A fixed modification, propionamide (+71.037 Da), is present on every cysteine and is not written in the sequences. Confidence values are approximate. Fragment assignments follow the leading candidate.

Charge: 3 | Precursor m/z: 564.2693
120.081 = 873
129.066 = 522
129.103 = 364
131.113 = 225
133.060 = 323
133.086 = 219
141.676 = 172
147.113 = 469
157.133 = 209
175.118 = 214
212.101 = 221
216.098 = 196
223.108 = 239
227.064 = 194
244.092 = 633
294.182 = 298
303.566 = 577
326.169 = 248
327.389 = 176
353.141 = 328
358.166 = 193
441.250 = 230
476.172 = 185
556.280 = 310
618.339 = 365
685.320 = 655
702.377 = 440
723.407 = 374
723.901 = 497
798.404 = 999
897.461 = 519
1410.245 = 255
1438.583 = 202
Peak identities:
  798.40 y6
  120.08 imm(F)
  685.32 y5
  244.09 b2
  897.46 y7
  147.11 y1
  129.10 y1-H2O
  556.28 y4
  294.18 y2
  441.25 y3
  216.10 a2
  227.06 b2-NH3
  476.17 b4-H2O
Best hit: DQSYQTAVLEDFFK (99%)
Modified residues: none
Elemental formula: C77H111N17O26
Theoretical neutral mass: 1689.7886 Da
Precursor error: -1.5 ppm
Species: Bos taurus
Measured neutral mass: 1689.786 Da
Stretches of unproven order: D1-Q2, S3-A7

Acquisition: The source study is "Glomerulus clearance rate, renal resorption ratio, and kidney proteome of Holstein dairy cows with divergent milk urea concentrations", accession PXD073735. Sample species: Bos taurus. Sample conditions: strain: German Holstein; material: kidney cortex and medulla; medium: total mixed ration, 15% crude protein. Proteolysis: trypsin. Instrument = Q Exactive HF.